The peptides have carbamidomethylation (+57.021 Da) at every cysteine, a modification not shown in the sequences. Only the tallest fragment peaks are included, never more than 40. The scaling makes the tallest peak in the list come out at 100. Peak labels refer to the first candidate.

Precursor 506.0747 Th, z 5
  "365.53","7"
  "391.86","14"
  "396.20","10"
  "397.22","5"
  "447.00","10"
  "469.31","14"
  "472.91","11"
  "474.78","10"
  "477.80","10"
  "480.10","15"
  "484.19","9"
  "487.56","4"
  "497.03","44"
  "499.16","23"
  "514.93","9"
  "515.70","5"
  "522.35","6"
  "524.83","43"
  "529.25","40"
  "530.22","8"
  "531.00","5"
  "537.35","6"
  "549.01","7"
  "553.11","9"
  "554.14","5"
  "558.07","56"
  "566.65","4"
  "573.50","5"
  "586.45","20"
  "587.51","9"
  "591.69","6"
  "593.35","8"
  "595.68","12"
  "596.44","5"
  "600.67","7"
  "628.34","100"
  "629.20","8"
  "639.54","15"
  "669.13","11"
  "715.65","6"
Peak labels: 480.10 = y4+ | 593.35 = y5+ | 472.91 = y8++ | 595.68 = y15+++ | 396.20 = b4-H2O+
Best hit: QGLDEAEKILEKIDTLHLDFAK (highly likely)
Precursor mass error: -0.2 ppm
Matched intensity: 9%
Bond coverage: 4 of 21
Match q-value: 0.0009
From protein: Alpha-actinin, sarcomeric (CGI_10003110, K1RH58)
Location: 484-505
Species: Magallana gigas
Observed mass: 2525.337 Da

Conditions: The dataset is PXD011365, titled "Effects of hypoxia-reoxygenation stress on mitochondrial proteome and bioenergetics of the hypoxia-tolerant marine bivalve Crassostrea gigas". Sampled organism(s): Magallana gigas. The sample: material: gill mitochondria; extract: phosphoprotein-enriched mitochondrial proteins. The digesting enzyme was trypsin. Fragments were measured at unit resolution, so match them within 0.5 m/z.